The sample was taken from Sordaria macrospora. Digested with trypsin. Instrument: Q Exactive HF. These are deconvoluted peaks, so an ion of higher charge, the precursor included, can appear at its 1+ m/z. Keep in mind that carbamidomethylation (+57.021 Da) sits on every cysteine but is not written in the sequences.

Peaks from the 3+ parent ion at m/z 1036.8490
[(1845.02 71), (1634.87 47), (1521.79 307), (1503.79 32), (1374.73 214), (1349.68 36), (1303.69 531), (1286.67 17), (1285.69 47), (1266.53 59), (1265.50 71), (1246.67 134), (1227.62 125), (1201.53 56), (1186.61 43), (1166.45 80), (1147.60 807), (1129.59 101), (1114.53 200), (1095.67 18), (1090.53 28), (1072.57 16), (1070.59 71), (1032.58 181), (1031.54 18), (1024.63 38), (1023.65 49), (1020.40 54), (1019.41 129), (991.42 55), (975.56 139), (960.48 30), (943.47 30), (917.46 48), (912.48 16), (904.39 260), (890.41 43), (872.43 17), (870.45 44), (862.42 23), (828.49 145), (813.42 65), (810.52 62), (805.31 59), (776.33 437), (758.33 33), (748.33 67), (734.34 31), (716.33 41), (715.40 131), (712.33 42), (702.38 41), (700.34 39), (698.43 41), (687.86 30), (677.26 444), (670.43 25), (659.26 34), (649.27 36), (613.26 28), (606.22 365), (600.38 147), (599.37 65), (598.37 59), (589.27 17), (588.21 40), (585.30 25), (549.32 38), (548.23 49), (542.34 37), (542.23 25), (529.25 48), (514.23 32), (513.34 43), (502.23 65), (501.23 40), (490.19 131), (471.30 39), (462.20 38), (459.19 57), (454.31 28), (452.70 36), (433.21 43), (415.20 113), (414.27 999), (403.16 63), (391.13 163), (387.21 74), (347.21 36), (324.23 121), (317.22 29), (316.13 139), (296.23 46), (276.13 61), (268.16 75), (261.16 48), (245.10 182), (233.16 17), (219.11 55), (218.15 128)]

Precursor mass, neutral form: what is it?
The expression (m/z − 1.00728) × 3 evaluates to 3107.525 Da.

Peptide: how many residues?
The peptide has 29 residues.

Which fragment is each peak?
y2 +AK 218.15, y3 +V 317.22, y4 +P 414.27, y5 +V 513.34, y6 +S 600.38, y7 +D 715.40, y8 +L 828.49, y9 +F 975.56, y10 +G 1032.58, b4 459.19, b5 +M(+15.99) 606.22, b6 +A 677.26, b7 +V 776.33, b9 +NE 1019.41, b10 +M(+15.99) 1166.45, y11-NH3 1129.59, y13-NH3 1285.69, y15-NH3 1503.79, b5-CH4SO 542.23, b5-H2O 588.21, b6-CH4SO 613.26, b6-H2O 659.26, b7-CH4SO 712.33, b7-H2O 758.33, b11-CH4SO 1201.53, a6 649.27, a7 748.33, a9 991.42, int PVA 268.16, int FAG 276.13, int PM(+15.99)A 316.13, int PLI 324.23, int NEM(+15.99) 391.13, int SPM(+15.99)A 403.16, int PM(+15.99)AV 415.20, int GFLD 433.21, int PLIF 471.30, int VNEM(+15.99) 490.19, int PM(+15.99)AVN 529.25, int PLIFA 542.34

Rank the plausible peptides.
#1 (-17.03)-QYSPM(+15.99)AVNEM(+15.99)VPLIFAGVNGFLDSVPVAK [99%]

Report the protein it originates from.
ATP synthase subunit alpha (SMACR_05959, A0A8S8ZW40), residues 473 to 501.

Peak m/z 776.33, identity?
Ion b7 is the peak at m/z 776.33: the first 7 residues (QYSPMAV), charge 1+.

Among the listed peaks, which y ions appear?
y2, y3, y4, y5, y6, y7, y8, y9 and y10.